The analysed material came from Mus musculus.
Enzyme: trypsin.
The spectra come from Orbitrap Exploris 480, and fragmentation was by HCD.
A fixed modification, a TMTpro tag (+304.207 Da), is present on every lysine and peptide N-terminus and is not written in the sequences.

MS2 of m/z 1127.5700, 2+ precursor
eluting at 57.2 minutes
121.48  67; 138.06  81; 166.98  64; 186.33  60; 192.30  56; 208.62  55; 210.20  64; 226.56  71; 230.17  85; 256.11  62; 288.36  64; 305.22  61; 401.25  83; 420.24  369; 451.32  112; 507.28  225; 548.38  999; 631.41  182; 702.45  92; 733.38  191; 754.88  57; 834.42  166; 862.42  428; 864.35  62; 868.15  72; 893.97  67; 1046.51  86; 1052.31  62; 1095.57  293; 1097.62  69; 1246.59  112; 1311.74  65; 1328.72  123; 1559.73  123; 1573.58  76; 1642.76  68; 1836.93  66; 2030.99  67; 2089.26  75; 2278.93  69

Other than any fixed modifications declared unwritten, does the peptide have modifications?
Yes, oxidation on M13.

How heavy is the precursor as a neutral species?
2253.125 Da, i.e. (m/z − 1.00728) × 2.

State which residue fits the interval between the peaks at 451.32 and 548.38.
With a residue mass of 97.05, proline (P) matches the gap of 97.06.

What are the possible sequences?
DSPEEPSAENQAM[Oxidation]PK
Reliability: near certain

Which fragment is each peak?
y1 +K 451.32, y2 +P 548.38, b1 +D 420.24, b2 +S 507.28, b4 +PE 733.38, b5 +E 862.42, b7 +PS 1046.51, b9 +AE 1246.59, b12 +NQA 1559.73, y3-CH4SO 631.41, y4-CH4SO 702.45, y10-CH4SO 1328.72, b13-CH4SO 1642.76, a5 834.42, precursor-CH4SO++ 1095.57, intact tag 305.22

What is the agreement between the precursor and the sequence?
m/z calculated: 1127.5613. Resulting error: +7.7 ppm.

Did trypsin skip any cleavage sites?
None were missed.

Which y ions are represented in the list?
y1 and y2.

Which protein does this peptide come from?
Neurabin-1 (Ppp1r9a, H3BJD6), residues 320 to 334.